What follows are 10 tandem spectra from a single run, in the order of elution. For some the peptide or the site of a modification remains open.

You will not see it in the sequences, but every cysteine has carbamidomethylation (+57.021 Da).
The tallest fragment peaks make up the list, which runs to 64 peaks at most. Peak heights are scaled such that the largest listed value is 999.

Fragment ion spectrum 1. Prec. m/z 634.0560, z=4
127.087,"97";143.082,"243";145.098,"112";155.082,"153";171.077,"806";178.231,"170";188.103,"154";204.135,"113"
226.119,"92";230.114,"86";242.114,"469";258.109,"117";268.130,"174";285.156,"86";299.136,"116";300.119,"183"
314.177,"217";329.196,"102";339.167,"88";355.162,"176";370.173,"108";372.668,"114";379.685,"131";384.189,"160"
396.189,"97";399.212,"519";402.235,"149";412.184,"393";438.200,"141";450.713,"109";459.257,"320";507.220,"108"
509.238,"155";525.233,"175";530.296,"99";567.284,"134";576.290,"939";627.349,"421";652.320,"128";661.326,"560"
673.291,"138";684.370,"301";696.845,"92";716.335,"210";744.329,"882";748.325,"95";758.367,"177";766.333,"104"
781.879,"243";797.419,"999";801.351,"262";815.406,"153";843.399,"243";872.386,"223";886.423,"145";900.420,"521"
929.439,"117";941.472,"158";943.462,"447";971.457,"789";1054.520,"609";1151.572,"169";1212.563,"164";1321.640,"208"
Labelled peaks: y2 at 204.135, y4 at 402.235, y5 at 459.257, y6 at 530.296, y7 at 627.349, y7^2 at 314.177, y8 at 684.370, y9 at 797.419, y9^2 at 399.212, y11 at 941.472, y12 at 1054.520, y13 at 1151.572, y13^2 at 576.290, y15 at 1321.640, y15^2 at 661.326, y16^2 at 696.845, y18^2 at 781.879, b7 at 673.291, b8 at 744.329, b8^2 at 372.668, b9 at 843.399, b10 at 900.420, b10^2 at 450.713, b11 at 971.457, b14 at 1212.563, y13-H2O^2 at 567.284, y15-H2O^2 at 652.320, a8 at 716.335, a9 at 815.406, a11 at 943.462, int(GP-CO) at 127.087, int(P[Oxidation]G-CO) at 143.082, int(GP) at 155.082, int(P[Oxidation]G) at 171.077, int(GPA) at 226.119, int(TGA) at 230.114, int(GAP[Oxidation]) at 242.114, int(P[Oxidation]GS) at 258.109, int(P[Oxidation]GP) at 268.130, int(GAVG) at 285.156, int(GAP[Oxidation]G) at 299.136, int(AP[Oxidation]GP) at 339.167, int(P[Oxidation]GAP[Oxidation]) at 355.162, int(P[Oxidation]GPAG) at 396.189, int(P[Oxidation]GAP[Oxidation]G) at 412.184, int(P[Oxidation]GPP[Oxidation]G) at 438.200, int(P[Oxidation]GAP[Oxidation]GP) at 509.238, int(P[Oxidation]GPP[Oxidation]GS) at 525.233
Best hit: GDRGETGAVGAP[Oxidation]GAP[Oxidation]GPP[Oxidation]GSP[Oxidation]GPAGPTGK [70%]

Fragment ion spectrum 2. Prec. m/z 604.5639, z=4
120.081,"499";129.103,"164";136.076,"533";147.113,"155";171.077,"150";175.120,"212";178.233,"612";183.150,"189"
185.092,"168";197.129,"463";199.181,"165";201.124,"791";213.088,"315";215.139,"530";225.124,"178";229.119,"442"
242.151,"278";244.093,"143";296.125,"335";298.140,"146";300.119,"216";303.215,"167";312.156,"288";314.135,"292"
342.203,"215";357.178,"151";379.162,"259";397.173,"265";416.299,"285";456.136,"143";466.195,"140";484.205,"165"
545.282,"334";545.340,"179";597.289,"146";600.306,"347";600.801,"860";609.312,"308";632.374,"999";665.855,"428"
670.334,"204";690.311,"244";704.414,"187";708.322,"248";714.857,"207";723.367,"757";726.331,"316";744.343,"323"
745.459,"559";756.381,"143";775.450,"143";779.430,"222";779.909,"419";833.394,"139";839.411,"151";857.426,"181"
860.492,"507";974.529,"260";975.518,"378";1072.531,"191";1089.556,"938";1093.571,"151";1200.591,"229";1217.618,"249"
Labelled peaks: y1 at 147.113, y2 at 303.215, y3 at 416.299, y4 at 545.340, y5 at 632.374, y6 at 745.459, y7 at 860.492, y8 at 975.518, y9 at 1089.556, y9^2 at 545.282, y10 at 1217.618, y10^2 at 609.312, y11^2 at 665.855, y12^2 at 723.367, y13^2 at 779.909, b7 at 744.343, b8 at 857.426, y1-H2O at 129.103, y9-NH3 at 1072.531, y10-NH3 at 1200.591, y10-NH3^2 at 600.801, y12-NH3^2 at 714.857, b2-H2O at 225.124, b3-H2O at 312.156, b7-H2O at 726.331, b8-H2O at 839.411, a2 at 215.139, precursor-NH3^4 at 600.306, int(SP) at 185.092, int(IS) at 201.124, int(PD) at 213.088, int(LD) at 229.119, int(LQ) at 242.151, int(PDT-H2O) at 296.125, int(SPD) at 300.119, int(PDT) at 314.135, int(LLD) at 342.203, int(DLQ) at 357.178
Best hit: EISPDTTLLDLQNN[Deamidated]DISELRK [60%]; alternatively EISPDTTLLDLQN[Deamidated]NDISELRK [35%]
The peaks do not settle the modification site.
Protein match: Biglycan (BGN, P21810) | Position in protein: 87-107 | Organism: Homo sapiens

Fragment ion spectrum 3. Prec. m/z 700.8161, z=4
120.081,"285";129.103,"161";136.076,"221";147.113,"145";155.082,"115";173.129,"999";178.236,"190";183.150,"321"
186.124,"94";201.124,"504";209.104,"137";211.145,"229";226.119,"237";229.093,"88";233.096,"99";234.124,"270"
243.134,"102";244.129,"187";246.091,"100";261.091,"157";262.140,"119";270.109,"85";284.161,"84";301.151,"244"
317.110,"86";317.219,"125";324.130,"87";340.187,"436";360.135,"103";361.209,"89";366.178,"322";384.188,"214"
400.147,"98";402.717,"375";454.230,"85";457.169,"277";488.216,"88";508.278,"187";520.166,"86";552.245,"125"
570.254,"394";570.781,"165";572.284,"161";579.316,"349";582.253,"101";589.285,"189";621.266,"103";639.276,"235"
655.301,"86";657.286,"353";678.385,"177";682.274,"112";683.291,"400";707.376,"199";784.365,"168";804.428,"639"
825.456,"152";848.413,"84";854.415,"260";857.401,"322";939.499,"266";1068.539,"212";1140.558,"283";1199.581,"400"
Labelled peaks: y1 at 147.113, y3 at 317.219, y5 at 579.316, y7 at 707.376, y8 at 804.428, y8^2 at 402.717, b2 at 246.091, b3 at 360.135, b4 at 520.166, y1-H2O at 129.103, imm. F at 120.081
Best hit: NMNCIEMGGNPLENSGFEPGAFDGLK picked at isotope +2 [90%]
Formula: C118H180N32O41S3 | Theoretical neutral mass: 2797.2146 Da | Bonds covered: 8 of 25 | Protein match: Biglycan (BGN, P21810) | Position in protein: 184-209 | Organism: Homo sapiens

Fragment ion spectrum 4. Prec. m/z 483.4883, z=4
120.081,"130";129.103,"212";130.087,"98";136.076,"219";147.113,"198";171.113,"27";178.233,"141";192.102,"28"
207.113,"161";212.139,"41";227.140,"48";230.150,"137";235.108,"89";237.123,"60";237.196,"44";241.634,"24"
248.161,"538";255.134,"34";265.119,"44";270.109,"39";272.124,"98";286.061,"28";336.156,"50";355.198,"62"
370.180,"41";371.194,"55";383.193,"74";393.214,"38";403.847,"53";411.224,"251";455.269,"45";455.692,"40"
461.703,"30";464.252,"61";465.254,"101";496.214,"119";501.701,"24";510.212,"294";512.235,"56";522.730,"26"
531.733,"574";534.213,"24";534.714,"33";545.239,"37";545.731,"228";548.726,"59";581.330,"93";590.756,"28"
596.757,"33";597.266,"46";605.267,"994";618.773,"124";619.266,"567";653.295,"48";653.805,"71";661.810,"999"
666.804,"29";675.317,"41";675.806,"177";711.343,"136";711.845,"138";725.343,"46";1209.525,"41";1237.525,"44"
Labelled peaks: y1 at 147.113, y2 at 248.161, y3 at 411.224, y4^2 at 241.634, y5 at 581.330, b2 at 171.113, b10 at 1237.525, y1-H2O at 129.103, y1-NH3 at 130.087, y2-H2O at 230.150, y3-H2O at 393.214, y4-H2O at 464.252, a10 at 1209.525, int(AYT) at 336.156, imm. F at 120.081, imm. Y at 136.076
Best hit: LGEYYLQNAFLVAYTK plus a calcium ion in place of two protons (+37.947 Da), site not determined [40%]

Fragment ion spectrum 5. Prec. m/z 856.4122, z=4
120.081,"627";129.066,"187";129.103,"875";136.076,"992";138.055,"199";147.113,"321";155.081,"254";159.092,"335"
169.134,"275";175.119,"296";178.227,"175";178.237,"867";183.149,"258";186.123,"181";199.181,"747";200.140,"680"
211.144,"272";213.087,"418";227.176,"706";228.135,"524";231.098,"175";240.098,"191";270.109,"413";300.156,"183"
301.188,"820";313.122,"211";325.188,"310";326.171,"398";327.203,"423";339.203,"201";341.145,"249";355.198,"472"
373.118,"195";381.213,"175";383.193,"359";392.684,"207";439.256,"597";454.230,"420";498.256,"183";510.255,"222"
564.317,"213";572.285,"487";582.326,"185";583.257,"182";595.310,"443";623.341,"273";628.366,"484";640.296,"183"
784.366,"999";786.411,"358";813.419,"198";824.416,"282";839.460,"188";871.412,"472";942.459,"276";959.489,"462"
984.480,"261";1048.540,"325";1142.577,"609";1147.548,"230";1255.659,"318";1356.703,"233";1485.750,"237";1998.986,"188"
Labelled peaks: y1 at 175.119, y4 at 572.285, y6 at 784.366, y6^2 at 392.684, y8 at 984.480, y9 at 1147.548, b2-NH3 at 211.144, imm. F at 120.081, imm. Y at 136.076
Best hit: KVPDGLPSALEQLYM[Oxidation]EHNNVYTVPDSYFR with an aluminium ion in place of three protons (+23.958 Da); the site is not settled [20%]; alternatively KVPDGLP[Oxidation]SALEQLYMEHNNVYTVPDSYFR plus an aluminium ion in place of three protons (+23.958 Da), site not determined [10%]; alternatively KVP[Oxidation]DGLPSALEQLYMEHNNVYTVPDSYFR with an aluminium ion in place of three protons (+23.958 Da); the site is not settled [10%]
The peaks do not settle the modification site.

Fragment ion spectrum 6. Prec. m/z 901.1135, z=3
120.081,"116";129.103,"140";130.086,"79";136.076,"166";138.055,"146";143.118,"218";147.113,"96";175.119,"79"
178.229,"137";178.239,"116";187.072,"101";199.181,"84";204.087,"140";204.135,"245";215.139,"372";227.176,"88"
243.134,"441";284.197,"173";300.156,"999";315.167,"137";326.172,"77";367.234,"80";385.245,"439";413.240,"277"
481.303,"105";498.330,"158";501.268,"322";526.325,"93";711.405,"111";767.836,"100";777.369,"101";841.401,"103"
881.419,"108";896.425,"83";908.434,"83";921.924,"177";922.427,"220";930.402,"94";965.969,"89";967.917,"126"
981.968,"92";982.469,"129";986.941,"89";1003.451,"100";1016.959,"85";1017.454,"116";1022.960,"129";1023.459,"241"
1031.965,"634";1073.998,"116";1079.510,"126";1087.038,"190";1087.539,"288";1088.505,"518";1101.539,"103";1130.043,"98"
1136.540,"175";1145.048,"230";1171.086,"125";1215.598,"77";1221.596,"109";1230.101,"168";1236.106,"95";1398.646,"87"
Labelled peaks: -
Best hit: no reliable match

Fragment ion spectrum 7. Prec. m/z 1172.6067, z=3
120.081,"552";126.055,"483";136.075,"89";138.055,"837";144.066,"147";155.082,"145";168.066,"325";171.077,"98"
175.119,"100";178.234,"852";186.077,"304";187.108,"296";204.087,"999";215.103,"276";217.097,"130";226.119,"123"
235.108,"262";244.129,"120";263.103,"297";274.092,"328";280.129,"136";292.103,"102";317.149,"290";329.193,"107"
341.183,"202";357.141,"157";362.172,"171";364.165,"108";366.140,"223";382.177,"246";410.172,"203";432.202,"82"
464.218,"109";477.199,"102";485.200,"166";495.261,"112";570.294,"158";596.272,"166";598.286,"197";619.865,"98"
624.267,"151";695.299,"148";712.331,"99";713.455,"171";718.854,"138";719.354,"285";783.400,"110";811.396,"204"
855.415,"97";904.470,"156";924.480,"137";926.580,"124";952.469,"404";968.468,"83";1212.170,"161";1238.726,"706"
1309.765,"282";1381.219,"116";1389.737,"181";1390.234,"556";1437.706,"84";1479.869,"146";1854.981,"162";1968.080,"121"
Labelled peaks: y7 at 713.455, y9 at 926.580, y12 at 1238.726, y12^2 at 619.865, y13 at 1309.765, y15 at 1479.869, y18 at 1854.981, y19 at 1968.080, y23^2 at 1212.170, y27^2 at 1390.234, b2 at 215.103, b3 at 362.172, b4 at 477.199, b5 at 624.267, y27-H2O^2 at 1381.219, a2 at 187.108, a5 at 596.272, int(PGSD) at 357.141, int(FDF) at 410.172, int(PGSDQ) at 485.200, int(PGSDQL) at 598.286, imm. F at 120.081
Best hit: DVFDFIPGSDQLN[Deamidated]VISCQGLAPSQGRPGLSLVK [45%]; alternatively DVFDFIPGSDQ[Deamidated]LNVISCQGLAPSQGRPGLSLVK [25%]; alternatively DVFDFIPGSDQLNVISCQGLAPSQGRPGLSLVK picked at isotope +1 [20%]
Protein match: Collagen alpha-1(VI) chain (COL6A1, P12109) | Position in protein: 758-790 | Organism: Homo sapiens

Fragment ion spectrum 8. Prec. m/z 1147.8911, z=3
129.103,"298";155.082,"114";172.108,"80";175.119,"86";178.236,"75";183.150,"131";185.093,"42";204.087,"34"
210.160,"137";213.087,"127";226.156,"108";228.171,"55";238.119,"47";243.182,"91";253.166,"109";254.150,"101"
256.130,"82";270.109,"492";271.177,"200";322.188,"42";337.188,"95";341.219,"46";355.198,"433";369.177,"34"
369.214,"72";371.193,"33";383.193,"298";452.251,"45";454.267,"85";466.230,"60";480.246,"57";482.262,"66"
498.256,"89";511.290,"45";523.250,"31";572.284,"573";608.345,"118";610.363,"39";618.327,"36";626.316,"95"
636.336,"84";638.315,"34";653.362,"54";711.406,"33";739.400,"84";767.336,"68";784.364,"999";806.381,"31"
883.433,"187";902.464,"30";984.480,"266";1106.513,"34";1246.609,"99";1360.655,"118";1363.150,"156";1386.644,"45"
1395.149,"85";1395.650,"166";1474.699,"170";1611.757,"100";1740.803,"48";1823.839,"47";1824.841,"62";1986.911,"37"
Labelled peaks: y1 at 175.119, y2 at 322.188, y4 at 572.284, y6 at 784.364, y7 at 883.433, y8 at 984.480, y10 at 1246.609, y11 at 1360.655, y12 at 1474.699, y13 at 1611.757, y13^2 at 806.381, y14 at 1740.803, y23^2 at 1395.149, b1 at 172.108, b2 at 271.177, b6 at 653.362, b10^2 at 511.290, y6-NH3 at 767.336, y15-CH4SO at 1823.839, y16-CH4SO at 1986.911, y23-CH4SO^2 at 1363.150, y23-NH3^2 at 1386.644, b2-H2O at 253.166, b2-NH3 at 254.150, b4-NH3 at 466.230, b5-NH3 at 523.250, b6-NH3 at 636.336, a2 at 243.182, int(PS) at 185.093, int(PD) at 213.087, int(PSA-H2O) at 238.119, int(PSA) at 256.130, int(PDG) at 270.109, int(GLPS) at 355.198, int(VPDG) at 369.177, int(LPSA) at 369.214, int(LEQ) at 371.193, int(PDGL) at 383.193, int(PDGLP) at 480.246, int(PSALE) at 498.256, int(PSALEQ) at 626.316, y23^2 M+1 at 1395.650, y15-CH4SO M+1 at 1824.841
Best hit: [Carbamyl]-KVPDGLPSALEQLYM[Oxidation]EHNNVYTVPDSYFR [85%]; alternatively [Carbamyl]-KVPDGLP[Oxidation]SALEQLYMEHNNVYTVPDSYFR [5%]
The peaks do not settle the modification site.
Formula: C154H229N39O49S | Theoretical neutral mass: 3440.6347 Da | Bonds covered: 15 of 28 | Protein match: Fibromodulin (FMOD, Q06828) | Position in protein: 237-265 | Organism: Homo sapiens

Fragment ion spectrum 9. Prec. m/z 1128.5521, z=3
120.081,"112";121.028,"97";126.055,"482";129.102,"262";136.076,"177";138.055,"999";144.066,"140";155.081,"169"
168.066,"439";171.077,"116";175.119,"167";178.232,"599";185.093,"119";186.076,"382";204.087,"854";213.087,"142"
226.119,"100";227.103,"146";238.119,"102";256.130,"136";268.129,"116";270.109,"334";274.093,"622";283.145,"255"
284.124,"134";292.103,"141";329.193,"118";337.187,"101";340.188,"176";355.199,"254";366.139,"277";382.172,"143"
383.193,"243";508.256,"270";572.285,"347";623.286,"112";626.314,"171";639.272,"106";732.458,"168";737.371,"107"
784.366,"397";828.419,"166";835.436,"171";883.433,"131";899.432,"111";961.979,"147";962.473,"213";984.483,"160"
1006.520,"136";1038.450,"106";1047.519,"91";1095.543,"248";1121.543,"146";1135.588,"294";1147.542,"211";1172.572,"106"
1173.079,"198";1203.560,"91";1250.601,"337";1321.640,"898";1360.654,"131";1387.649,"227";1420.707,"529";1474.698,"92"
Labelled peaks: y1 at 175.119, y4 at 572.285, y6 at 784.366, y7 at 883.433, y8 at 984.483, y9 at 1147.542, y11 at 1360.654, y12 at 1474.698, y23^2 at 1387.649, imm. F at 120.081, imm. Y at 136.076
Best hit: KVPDGLPSALEQ[Deamidated]LYMEHNNVYTVPDSYFR [70%]; alternatively KVPDGLPSALEQLYMEHN[Deamidated]NVYTVPDSYFR [10%]
The peaks do not settle the modification site.

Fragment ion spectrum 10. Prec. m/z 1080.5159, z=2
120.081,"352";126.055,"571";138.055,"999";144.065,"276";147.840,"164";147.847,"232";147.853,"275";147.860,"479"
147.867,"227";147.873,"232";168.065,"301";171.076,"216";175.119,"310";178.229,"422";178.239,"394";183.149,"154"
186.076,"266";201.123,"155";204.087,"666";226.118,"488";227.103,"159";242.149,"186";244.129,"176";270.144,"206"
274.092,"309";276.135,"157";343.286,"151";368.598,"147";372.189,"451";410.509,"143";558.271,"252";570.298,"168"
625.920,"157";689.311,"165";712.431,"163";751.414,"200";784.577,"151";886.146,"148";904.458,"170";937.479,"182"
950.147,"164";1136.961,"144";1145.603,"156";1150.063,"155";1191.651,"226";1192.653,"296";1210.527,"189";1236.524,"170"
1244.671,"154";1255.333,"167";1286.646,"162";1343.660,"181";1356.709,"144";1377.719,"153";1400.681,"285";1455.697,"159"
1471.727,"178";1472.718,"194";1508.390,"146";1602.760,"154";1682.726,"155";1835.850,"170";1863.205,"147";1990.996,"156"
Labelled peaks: y1 at 175.119, y6 at 751.414, y8 at 937.479, y11 at 1286.646, y12 at 1343.660, y13 at 1400.681, y14 at 1471.727, y15 at 1602.760, b2 at 244.129, b3 at 372.189, b4 at 558.271, b5 at 689.311, b2-H2O at 226.118, imm. F at 120.081, y14 M+1 at 1472.718
Best hit: [Carbamyl]-SLQWMAGGTFTGEALQYTR [90%]
Formula: C95H142N26O30S | Theoretical neutral mass: 2159.0106 Da | Bonds covered: 10 of 18 | Protein match: Collagen alpha-1(VI) chain (COL6A1, P12109) | Position in protein: 693-711 | Organism: Homo sapiens

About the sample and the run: The origin of the sample is Homo sapiens. The sample: material: annulus fibrosus; clinical group: adolescent idiopathic scoliosis (young, non-degenerated); treatment: ex vivo explant culture with heavy arginine and lysine in hypoxia (1% oxygen); time: 7 days; medium: arginine- and lysine-free alpha-MEM with 10% dialysed FBS, Arg6 and Lys4. Digestion protease: trypsin. MS/MS on Orbitrap Fusion Lumos, fragmentation by HCD.